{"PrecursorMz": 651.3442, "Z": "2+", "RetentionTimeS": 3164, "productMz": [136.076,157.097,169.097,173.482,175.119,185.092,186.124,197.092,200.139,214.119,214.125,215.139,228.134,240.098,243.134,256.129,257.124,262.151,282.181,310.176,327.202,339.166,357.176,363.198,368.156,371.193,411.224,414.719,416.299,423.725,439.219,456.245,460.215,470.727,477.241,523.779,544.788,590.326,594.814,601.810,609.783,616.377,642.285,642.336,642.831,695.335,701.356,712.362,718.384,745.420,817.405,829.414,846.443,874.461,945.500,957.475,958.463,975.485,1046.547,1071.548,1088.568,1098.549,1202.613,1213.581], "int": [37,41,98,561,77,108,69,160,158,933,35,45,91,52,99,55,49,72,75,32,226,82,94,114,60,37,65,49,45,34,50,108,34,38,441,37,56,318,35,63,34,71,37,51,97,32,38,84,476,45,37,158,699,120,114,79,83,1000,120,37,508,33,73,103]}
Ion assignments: y1 +R = 175.12 | y2 +S = 262.15 | y3 +T = 363.20 | y4 +N = 477.24 | y5 +I = 590.33 | y6 +Q = 718.38 | y7 +Q = 846.44 | y7(2+) = 423.73 | y8 +E = 975.49 | y9 +I = 1088.57 | y9(2+) = 544.79 | y10 +N = 1202.61 | y10(2+) = 601.81 | b2 +VN = 214.12 | b3 +I = 327.20 | b4 +E = 456.25 | b6 +QQ = 712.36 | y4-NH3 = 460.22 | y6-NH3 = 701.36 | y7-NH3 = 829.41 | y7-H2O(2+) = 414.72 | y8-H2O = 957.48 | y8-NH3 = 958.46 | y9-NH3 = 1071.55 | b2-NH3 = 197.09 | b3-NH3 = 310.18 | b4-NH3 = 439.22 | b6-NH3 = 695.34 | a2 = 186.12 | precursor-H2O(2+) = 642.34 | precursor-NH3(2+) = 642.83 | int(NI-CO) = 200.14 | int(IE-CO) = 215.14 | int(NI) = 228.13 | int(IE) = 243.13 | int(QQ) = 257.12 | int(NIE-H2O) = 339.17 | int(NIE) = 357.18 | int(IEQ) = 371.19
Possible sequences:
  VNIEQQINTSR, probability 0.99
Calculated monoisotopic mass: 1300.6735 Da; Precursor error: +0.2 ppm; Bond coverage: 10 of 10; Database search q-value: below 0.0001; Neutral mass: 1300.674 Da

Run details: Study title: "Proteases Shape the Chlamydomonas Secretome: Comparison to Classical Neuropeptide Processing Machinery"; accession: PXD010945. Derived from Chlamydomonas reinhardtii. Sample conditions: material: soluble secretome of mating gametes; extract: SDS-PAGE gel slice, tryptic digest. Proteins were subjected to digestion with trypsin. MS2 spectra: HCD, acquired on Orbitrap Fusion.